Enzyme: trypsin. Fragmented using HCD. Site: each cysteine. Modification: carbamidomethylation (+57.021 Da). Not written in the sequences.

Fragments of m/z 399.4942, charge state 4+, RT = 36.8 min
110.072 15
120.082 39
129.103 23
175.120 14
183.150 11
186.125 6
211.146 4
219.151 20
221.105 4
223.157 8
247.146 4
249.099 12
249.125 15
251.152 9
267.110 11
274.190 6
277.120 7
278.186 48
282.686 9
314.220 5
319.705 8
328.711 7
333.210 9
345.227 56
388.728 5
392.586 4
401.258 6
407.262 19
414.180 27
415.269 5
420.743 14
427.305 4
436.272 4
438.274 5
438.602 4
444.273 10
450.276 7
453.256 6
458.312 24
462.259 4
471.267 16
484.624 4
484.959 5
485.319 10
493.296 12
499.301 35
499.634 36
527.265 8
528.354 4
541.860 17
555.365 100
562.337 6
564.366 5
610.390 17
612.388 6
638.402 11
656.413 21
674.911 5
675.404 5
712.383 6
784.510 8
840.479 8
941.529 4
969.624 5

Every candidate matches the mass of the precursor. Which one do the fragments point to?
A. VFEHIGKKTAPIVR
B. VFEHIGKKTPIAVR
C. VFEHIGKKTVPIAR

Option B, VFEHIGKKTPIAVR. b and y ion matches: 16 for A, 18 for B and 16 for C.

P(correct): 99%
Assignments:
175.120 → y1
274.190 → y2
345.227 → y3
458.312 → y4
555.365 → y5
278.186 → y5^2+
656.413 → y6
328.711 → y6^2+
784.510 → y7
969.624 → y9
485.319 → y9^2+
541.860 → y10^2+
610.390 → y11^2+
407.262 → y11^3+
674.911 → y12^2+
450.276 → y12^3+
499.301 → y13^3+
247.146 → b2
638.402 → y6-H2O
319.705 → y6-H2O^2+
219.151 → a2
183.150 → internal-PI-CO
186.125 → internal-GK
211.146 → internal-PI
223.157 → internal-HI-CO
249.099 → internal-EH-H2O
249.125 → internal-FE-CO
251.152 → internal-HI
267.110 → internal-EH
277.120 → internal-FE
314.220 → internal-GKK
414.180 → internal-FEH
415.269 → internal-GKKT
427.305 → internal-IGKK
436.272 → internal-HIGK
527.265 → internal-FEHI
110.072 → imm H
120.082 → imm F
499.634 → y13^3+ iso1